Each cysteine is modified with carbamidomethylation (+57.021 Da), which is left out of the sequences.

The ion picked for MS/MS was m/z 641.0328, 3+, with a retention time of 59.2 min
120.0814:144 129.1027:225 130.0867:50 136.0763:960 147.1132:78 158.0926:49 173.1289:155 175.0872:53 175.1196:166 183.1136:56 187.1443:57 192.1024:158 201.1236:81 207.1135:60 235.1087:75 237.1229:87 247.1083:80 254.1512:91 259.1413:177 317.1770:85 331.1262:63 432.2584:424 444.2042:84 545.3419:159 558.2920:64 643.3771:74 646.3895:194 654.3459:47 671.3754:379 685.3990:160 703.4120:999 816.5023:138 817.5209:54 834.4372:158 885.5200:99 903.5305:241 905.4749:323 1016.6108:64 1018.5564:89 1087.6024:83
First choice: KVSENLYALSLGTIGVTR, 99%
Mods: none
Elemental formula: C85H145N23O27
Calculated monoisotopic mass: 1920.0680 Da
Matched intensity: 80%
Bonds covered: 11 of 17
Order not shown by the fragments: K1-N5, G15-T17
Interpreted peaks: 175.1196 y1 +R, 432.2584 y4 +GVT, 545.3419 y5 +I, 646.3895 y6 +T, 703.4120 y7 +G, 816.5023 y8 +L, 903.5305 y9 +S, 1016.6108 y10 +L, 558.2920 b5, 671.3754 b6 +L, 834.4372 b7 +Y, 905.4749 b8 +A, 1018.5564 b9 +L, 158.0926 y1-NH3, 259.1413 y2-NH3, 685.3990 y7-H2O, 885.5200 y9-H2O, 654.3459 b6-NH3, 643.3771 a6, 173.1289 LS-CO internal, 183.1136 LS-H2O internal, 201.1236 LS internal, 207.1135 YA-CO internal, 235.1087 YA internal, 331.1262 SEN internal, 136.0763 imm Y

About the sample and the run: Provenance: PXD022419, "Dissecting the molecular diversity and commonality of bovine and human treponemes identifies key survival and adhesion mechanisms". Experimental condition: material: cell pellet. The digesting enzyme was trypsin. Data acquired on Q Exactive.